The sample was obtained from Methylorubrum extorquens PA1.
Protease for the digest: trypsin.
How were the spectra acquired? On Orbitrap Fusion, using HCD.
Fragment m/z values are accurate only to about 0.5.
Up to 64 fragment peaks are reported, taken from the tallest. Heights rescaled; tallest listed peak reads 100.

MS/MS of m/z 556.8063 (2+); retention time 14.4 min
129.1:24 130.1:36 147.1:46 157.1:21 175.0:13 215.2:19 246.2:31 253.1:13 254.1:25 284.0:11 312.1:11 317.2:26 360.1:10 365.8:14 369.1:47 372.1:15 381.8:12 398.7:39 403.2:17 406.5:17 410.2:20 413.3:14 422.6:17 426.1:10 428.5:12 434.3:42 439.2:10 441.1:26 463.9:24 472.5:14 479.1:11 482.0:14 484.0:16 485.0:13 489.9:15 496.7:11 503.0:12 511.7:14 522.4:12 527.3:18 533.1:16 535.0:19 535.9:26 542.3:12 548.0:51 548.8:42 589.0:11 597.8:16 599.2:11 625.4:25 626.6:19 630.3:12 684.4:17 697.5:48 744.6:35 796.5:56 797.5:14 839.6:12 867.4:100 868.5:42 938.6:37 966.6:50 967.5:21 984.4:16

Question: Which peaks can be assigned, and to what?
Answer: y1 = 147.1; y2 = 246.2; y3 = 317.2; y8 = 744.6; y10²⁺ = 479.1; b2 = 254.1; b3 = 369.1; b4 = 426.1; b7 = 697.5; b8 = 796.5; b8²⁺ = 398.7; b9 = 867.4; b9²⁺ = 434.3; b10 = 966.6; a1 or y1-H2O = 129.1; p-H2O²⁺ = 548.0; b8 M+1 = 797.5; b9 M+1 = 868.5; b10 M+1 = 967.5

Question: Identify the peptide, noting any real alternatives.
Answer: RPDGEAAVAVK [99%]

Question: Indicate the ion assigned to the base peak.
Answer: The peak at m/z 867.4 is b9: the first 9 residues (RPDGEAAVA), charge 1+.